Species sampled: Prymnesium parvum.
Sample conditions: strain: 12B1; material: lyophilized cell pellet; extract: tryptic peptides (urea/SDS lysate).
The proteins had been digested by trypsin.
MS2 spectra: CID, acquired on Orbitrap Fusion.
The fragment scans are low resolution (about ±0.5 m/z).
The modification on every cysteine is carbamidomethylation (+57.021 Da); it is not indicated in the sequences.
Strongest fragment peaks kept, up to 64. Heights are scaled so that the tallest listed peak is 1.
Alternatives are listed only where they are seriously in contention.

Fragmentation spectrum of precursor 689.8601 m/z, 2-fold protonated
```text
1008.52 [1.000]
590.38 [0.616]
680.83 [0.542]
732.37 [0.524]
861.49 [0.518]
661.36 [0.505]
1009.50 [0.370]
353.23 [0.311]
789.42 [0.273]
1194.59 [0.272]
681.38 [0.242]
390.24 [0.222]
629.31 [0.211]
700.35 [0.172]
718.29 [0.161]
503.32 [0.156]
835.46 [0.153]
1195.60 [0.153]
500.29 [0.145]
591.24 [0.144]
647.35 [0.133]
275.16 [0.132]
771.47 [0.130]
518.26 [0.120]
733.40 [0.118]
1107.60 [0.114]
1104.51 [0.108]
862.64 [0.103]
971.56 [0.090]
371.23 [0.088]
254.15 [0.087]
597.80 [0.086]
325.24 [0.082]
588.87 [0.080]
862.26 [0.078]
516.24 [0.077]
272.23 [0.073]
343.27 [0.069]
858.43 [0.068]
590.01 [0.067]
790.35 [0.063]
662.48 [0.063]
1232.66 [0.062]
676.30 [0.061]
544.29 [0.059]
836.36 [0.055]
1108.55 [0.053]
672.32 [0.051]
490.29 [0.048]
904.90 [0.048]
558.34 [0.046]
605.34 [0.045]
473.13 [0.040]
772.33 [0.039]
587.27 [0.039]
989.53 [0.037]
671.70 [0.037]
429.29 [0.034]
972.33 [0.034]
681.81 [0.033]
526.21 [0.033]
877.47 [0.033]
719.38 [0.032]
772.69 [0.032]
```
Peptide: IASVFEAASLDGAK [0.99]
Mods: none
Calculated monoisotopic mass: 1377.7140 Da
Error: -6.1 ppm
Intensity explained: 84%
Cleavages seen: 11 of 13
From protein: CCHC-type domain-containing protein (AB1Y20_015513, A0AB34JXZ9)
Protein positions: 41-54
Species: Prymnesium parvum
Measured neutral mass: 1377.706 Da
Fragment ions: b3-H2O 254.15; b3 272.23; y3 275.16; a4 343.27; b4-H2O 353.23; b4 371.23; y4 390.24; a5 490.29; b5-H2O 500.29; y5 503.32; b5 518.26; y6 590.38; y6 isotope 591.24; y12^2+ 597.80; b6-H2O 629.31; b6 647.35; y7 661.36; y7 isotope 662.48; precursor-H2O^2+ 680.83; b7-H2O 700.35; b7 718.29; b7 isotope 719.38; y8 732.37; y8 isotope 733.40; b8-H2O 771.47; b8-H2O isotope 772.33; b8 789.42; b8 isotope 790.35; b9-H2O 858.43; y9 861.49; b10-H2O 971.56; b10 989.53; y10 1008.52; y10 isotope 1009.50; b11 1104.51; y11 1107.60; y11 isotope 1108.55; y12 1194.59; y12 isotope 1195.60; b13 1232.66